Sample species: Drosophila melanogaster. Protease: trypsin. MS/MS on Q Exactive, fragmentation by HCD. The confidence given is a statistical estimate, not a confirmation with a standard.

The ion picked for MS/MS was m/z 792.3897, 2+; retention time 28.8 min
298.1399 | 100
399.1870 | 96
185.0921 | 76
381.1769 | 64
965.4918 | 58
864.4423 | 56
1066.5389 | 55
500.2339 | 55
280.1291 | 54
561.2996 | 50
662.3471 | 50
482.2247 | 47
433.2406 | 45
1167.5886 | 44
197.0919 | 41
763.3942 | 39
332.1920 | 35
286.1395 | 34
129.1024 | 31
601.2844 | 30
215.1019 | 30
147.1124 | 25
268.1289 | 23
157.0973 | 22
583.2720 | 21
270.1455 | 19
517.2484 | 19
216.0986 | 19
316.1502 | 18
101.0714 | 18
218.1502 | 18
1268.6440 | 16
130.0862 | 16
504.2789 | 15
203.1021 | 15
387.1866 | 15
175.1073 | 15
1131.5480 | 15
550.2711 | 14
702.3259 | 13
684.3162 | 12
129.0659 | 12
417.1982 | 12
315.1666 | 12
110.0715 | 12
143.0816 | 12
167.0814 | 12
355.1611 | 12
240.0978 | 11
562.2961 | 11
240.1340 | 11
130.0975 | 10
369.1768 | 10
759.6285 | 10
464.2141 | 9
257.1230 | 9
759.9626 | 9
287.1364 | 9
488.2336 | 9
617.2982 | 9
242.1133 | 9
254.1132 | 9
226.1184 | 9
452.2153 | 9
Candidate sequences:
  [+42.0106]-ATTTTTTTTTGATNAK (confidence 99%)
Modified residues: acetylation on the N-terminus | Molecular formula: C63H110N18O29 | Matched intensity: 67% | Neutral mass: 1582.765 Da
Ions assigned: 101.0714: internal GA-CO; 129.0659: internal GA; 129.1024: y1-H2O; 130.0862: y1-NH3; 147.1124: y1; 175.1073: internal TT-CO; 185.0921: internal TT-H2O; 197.0919: b2-H2O; 203.1021: internal TT; 215.1019: b2; 216.0986: internal TN; 218.1502: y2; 287.1364: internal ATN; 298.1399: b3-H2O; 315.1666: y3-NH3; 316.1502: b3; 332.1920: y3; 399.1870: b4-H2O; 417.1982: b4; 433.2406: y4; 500.2339: b5-H2O; 504.2789: y5; 561.2996: y6; 601.2844: b6-H2O; 662.3471: y7; 702.3259: b7-H2O; 763.3942: y8; 864.4423: y9; 965.4918: y10; 1066.5389: y11; 1167.5886: y12; 1268.6440: y13